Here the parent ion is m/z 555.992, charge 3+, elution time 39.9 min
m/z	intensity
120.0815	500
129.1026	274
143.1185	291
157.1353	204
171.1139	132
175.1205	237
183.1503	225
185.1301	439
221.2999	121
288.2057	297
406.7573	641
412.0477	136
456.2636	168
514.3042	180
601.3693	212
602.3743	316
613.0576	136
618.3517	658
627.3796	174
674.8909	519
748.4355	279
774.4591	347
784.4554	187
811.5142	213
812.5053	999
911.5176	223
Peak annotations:
imm. F: 120.0815
a_2: 143.1185
b_2: 171.1139
y_1: 175.1205
y_2: 288.2057
y_7++: 456.2636
y_4: 514.3042
y_11++: 618.3517
y_5: 627.3796
y_12++: 674.8909
y_13++: 748.4355
y_6: 774.4591
y_7: 911.5176
Potential peptides:
1. VAFLGGPLHFLPELR: high
Elemental formula: C81H124N20O18
Bond coverage: 9 of 14
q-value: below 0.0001
From protein: CoA-substrate-specific enzyme activase domain protein (DEACI_0520, A0A8S0W230)
Position in protein: 209-223
Taxon: Acididesulfobacillus acetoxydans
Observed mass: 1664.954 Da
Stretches of unproven order: V1-A2, G5-L8, P12-E13

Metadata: Sample: Acididesulfobacillus acetoxydans. Experimental condition: strain: DSM 29876; material: cells; medium: anoxic basal medium with glycerol and yeast extract; time: mid-exponential phase; treatment: sulfate as electron acceptor (20 mM sulfate). Proteins were digested with trypsin. The instrument was Orbitrap Exploris 480, and the fragmentation method was HCD.